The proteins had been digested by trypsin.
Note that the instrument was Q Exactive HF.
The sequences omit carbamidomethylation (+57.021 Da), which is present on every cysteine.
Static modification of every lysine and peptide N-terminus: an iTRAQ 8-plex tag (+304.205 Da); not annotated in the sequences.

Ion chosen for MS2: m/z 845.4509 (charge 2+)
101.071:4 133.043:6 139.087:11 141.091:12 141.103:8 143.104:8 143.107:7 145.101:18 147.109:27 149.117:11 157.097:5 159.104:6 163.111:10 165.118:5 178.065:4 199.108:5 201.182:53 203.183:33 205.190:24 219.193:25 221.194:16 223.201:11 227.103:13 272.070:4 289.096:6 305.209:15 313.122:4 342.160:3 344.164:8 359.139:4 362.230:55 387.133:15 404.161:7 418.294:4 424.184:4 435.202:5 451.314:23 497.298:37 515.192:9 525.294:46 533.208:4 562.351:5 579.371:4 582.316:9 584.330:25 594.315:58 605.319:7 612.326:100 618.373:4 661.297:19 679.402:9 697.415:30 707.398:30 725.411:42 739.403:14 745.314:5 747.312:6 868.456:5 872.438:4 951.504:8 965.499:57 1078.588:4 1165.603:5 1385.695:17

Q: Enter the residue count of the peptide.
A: It contains 9 residues.

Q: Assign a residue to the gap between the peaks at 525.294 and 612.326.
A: Between the peaks lies a gap of 87.032, matching serine (S), for which the residue mass is 87.032.

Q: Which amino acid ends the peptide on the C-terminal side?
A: K = lysine.

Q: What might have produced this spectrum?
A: {"GYSIPECQK": "almost certain"}

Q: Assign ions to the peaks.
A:
- 101.071: imm Q
- 133.043: imm C(cam)
- 199.108: internal-PE-CO
- 227.103: internal-PE
- 289.096: internal-CQ
- 305.209: intact tag
- 362.230: b1+
- 387.133: internal-PEC
- 451.314: y1+
- 497.298: a2+
- 515.192: internal-PECQ
- 525.294: b2+
- 562.351: y2-NH3+
- 579.371: y2+
- 584.330: a3+
- 594.315: b3-H2O+
- 612.326: b3+
- 697.415: a4+
- 707.398: b4-H2O+
- 725.411: b4+
- 739.403: y3+
- 868.456: y4+
- 951.504: b6+
- 965.499: y5+
- 1078.588: y6+
- 1165.603: y7+

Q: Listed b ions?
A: b1, b2, b3, b4 and b6.

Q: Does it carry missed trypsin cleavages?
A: Zero.

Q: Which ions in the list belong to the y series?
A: y1, y2, y3, y4, y5, y6 and y7.

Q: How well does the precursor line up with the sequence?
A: That is an error of -8.6 ppm, since the calculated m/z is 845.4581.